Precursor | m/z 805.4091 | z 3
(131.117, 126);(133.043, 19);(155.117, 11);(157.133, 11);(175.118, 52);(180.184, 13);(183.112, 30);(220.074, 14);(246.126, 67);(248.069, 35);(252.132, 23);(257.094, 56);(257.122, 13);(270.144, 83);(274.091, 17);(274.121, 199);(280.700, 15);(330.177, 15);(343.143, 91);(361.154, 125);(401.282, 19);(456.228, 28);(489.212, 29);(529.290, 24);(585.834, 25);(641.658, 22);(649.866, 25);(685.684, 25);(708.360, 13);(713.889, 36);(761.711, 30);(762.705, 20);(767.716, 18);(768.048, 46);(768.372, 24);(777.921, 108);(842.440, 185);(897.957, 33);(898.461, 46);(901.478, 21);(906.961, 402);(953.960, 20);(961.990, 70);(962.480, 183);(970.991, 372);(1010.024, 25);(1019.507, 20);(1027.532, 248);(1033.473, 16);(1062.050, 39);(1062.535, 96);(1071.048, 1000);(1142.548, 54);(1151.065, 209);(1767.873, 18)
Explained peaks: y1 +R = 175.118, y3 +LI = 401.282, y7 = 901.478, y8^2+ +R = 529.290, y9^2+ +L = 585.834, y10^2+ +Q = 649.866, y11^2+ +Q = 713.889, y12^2+ +Q = 777.921, y13^2+ +E = 842.440, y14^2+ +E = 906.961, y15^2+ +Q = 970.991, y16^2+ +L = 1027.532, y17^2+ +S = 1071.048, y18^2+ +C(+57.02) = 1151.065, y18^3+ = 767.716, b2 +IC(+57.02) = 274.121, b3 +S = 361.154, y14-H2O^2+ = 897.957, y15-H2O^2+ = 961.990, y15-NH3^2+ = 962.480, y17-H2O^2+ = 1062.050, y17-NH3^2+ = 1062.535, y18-NH3^2+ = 1142.548, b3-H2O = 343.143, b4-H2O = 456.228, a2 = 246.126, int C(+57.02)S-CO = 220.074, int C(+57.02)S = 248.069, int QQ = 257.122, int C(+57.02)SLQ = 489.212, immonium C(cam) = 133.043, y18^3+ iso1 = 768.048, y14-H2O^2+ iso1 = 898.461
Proposed sequence: IC(+57.02)SLQEEQQQLREQNELIR
Reliability: firm, 99%
Modified residues: carbamidomethylation on C2
Calculated mass: 2413.2020 Da
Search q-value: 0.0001
Species: Homo sapiens
Neutral mass: 2413.205 Da
Order taken from the database: E13-E16

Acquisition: The origin of the sample is Homo sapiens. Experimental condition: strain: HAP1; material: cells; genotype: ADO knockout, transfected with JUNB-FLAG plasmid; health: chronic myelogenous leukemia derived cell line; treatment: non-targeting control siRNA; dose: 25 nM siRNA; medium: IMDM; extract: JUNB-FLAG immunoprecipitation (Flag-Trap), Arg-C digest. Mass spectrometer Orbitrap Eclipse, fragmentation HCD.